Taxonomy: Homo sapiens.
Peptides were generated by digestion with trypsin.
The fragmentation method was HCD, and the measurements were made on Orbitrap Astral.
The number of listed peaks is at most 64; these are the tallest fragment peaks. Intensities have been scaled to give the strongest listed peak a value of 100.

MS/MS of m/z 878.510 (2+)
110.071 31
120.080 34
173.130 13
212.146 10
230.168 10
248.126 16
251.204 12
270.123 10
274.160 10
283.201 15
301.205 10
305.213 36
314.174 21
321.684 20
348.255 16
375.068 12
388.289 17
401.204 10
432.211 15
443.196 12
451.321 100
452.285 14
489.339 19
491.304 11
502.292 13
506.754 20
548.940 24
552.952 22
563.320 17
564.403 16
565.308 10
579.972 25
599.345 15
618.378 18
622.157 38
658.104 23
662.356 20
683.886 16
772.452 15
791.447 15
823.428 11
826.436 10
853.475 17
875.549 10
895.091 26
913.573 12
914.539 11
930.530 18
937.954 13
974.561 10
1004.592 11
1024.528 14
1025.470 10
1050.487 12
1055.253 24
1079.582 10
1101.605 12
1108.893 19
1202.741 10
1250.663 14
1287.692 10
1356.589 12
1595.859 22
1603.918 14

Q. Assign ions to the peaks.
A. y1 +K[+304.2071] at 451.321, y2 +I at 564.403, y4 +EC[+57.0215] at 853.475, b2 +[+304.2071]-AL at 489.339, b3 +E at 618.378, y8-17 at 1250.663, b5-18 at 772.452, b9-18 at 1287.692, a1 at 348.255, cleaved tag at 305.213

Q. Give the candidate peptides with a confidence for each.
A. [+304.2071]-ALEATIEC[+57.0215]IK[+304.2071] (confidence 98%)